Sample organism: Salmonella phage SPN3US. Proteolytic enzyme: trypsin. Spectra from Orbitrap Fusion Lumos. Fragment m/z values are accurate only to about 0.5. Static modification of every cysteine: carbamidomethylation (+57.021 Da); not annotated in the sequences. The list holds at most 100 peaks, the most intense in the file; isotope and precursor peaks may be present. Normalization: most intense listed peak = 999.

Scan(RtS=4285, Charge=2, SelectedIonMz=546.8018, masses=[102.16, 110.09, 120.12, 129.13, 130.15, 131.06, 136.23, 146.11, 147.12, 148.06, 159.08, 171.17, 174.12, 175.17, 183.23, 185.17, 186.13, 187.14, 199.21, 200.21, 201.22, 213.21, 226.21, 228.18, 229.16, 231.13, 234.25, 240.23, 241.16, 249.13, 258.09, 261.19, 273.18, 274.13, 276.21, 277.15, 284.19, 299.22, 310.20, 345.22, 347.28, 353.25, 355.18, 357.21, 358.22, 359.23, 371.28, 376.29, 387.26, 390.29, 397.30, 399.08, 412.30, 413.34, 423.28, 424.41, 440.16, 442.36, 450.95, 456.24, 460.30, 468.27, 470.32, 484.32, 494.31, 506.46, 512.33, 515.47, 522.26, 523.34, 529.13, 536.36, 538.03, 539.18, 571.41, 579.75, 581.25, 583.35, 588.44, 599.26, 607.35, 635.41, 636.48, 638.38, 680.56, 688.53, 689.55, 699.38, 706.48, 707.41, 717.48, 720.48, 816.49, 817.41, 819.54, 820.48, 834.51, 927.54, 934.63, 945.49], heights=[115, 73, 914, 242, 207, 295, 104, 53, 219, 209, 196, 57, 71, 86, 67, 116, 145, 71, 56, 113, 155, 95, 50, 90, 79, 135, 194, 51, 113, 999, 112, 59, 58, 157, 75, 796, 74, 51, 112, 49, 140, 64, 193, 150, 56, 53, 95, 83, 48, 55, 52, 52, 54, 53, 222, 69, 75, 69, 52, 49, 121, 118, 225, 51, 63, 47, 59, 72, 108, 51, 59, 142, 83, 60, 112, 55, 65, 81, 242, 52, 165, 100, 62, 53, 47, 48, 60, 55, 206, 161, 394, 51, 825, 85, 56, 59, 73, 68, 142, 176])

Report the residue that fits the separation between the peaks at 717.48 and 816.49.
Here the gap is 99.01, a match for valine (V) with its residue mass of 99.07.

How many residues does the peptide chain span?
It contains 9 residues.

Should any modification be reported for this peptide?
None to report.

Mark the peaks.
y1-H2O 129.13; y1 147.12; y2 234.25; a2 249.13; b2 277.15; y3 347.28; b3 376.29; y4-H2O 442.36; y4 460.30; p-H2O++ 538.03; y5-NH3 571.41; y5 588.44; y6-H2O 699.38; y6 717.48; y7 816.49; y7 iso1 817.41; y8-H2O 927.54; y8 945.49

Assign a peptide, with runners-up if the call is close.
FEVEQLISK (0.99)

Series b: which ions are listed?
b2 and b3.

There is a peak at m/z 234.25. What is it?
That's y2 at m/z 234.25, in other words the last 2 residues (SK), charge 1+.